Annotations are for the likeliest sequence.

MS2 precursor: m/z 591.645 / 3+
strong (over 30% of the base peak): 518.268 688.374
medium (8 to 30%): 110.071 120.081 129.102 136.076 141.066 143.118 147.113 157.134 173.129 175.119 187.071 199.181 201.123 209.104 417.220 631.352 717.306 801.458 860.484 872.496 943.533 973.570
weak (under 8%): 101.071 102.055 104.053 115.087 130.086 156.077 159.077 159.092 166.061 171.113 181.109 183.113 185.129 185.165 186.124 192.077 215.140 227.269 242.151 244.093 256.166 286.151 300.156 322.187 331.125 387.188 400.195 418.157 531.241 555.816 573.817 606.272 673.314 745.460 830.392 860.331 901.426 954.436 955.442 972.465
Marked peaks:
- y1, 175.119
- y3, 417.220
- y4, 518.268
- y5, 631.352
- y6, 688.374
- y7, 801.458
- y8, 872.496
- y9, 943.533
- b2, 187.071
- b3, 300.156
- b4, 387.188
- b7, 717.306
- b8, 830.392
- b9, 901.426
- b10, 972.465
- y2-17, 286.151
- y3-17, 400.195
- b10-17, 955.442
- a2, 159.077
- internal IG-28, 143.118
- internal IA-28, 157.134
- internal IG, 171.113
- internal IS-28, 173.129
- internal IS-18, 183.113
- internal IA, 185.129
- internal IS, 201.123
- internal IT, 215.140
- internal QI, 242.151
- internal DQ, 244.093
- internal IAA, 256.166
- internal SDQ, 331.125
- internal SSDQ, 418.157
- Q immonium, 101.071
Top candidate: ADISSDQIAAIGITNQR (confidence 99%)
Modifications: none | Elemental formula: C73H125N23O28 | Monoisotopic mass: 1771.9064 Da | Explained intensity: 60% | Residues whose order the peaks leave open: A1-D2, S5-Q7, N15-Q16

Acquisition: Proteins were cut into peptides with trypsin. Fragmentation method: HCD.